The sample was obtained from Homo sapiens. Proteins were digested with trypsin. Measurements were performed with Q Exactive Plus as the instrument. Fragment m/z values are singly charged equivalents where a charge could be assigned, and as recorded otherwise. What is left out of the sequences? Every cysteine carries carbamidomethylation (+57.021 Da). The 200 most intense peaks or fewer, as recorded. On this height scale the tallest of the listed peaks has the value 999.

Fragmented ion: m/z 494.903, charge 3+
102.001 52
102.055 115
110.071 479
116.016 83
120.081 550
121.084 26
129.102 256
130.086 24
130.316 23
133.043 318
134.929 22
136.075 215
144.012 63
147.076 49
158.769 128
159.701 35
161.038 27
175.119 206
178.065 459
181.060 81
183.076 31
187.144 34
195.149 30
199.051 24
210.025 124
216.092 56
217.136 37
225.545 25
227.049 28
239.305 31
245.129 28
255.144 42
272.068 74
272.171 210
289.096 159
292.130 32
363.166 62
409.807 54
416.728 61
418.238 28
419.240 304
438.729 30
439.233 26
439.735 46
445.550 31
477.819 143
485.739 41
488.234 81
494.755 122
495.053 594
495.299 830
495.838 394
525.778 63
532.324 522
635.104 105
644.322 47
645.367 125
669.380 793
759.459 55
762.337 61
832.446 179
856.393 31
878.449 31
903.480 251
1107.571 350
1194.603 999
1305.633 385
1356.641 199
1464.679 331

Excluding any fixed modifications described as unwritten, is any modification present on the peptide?
No reportable modification.

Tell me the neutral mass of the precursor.
The neutral mass is 1481.687 Da, from (m/z − 1.00728) × 3.

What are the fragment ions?
mz,ion
175.119,y1
272.171,y2
419.240,y3
532.324,y4
669.380,y5
832.446,y6
416.728,y6 2+
903.480,y7
525.778,y8 2+
1107.571,y9
1194.603,y10
289.096,b2
255.144,y2-NH3
1305.633,y11-NH3
272.068,b2-NH3
133.043,a1
245.129,int. FP
292.130,int. SGF
363.166,int. SGFA
110.071,immonium H
120.081,immonium F
136.075,immonium Y
121.084,immonium F isotope

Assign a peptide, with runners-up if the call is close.
1) CQSGFAYHLFPR: 99%

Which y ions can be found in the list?
y1, y2, y3, y4, y5, y6, y7, y8, y9 and y10.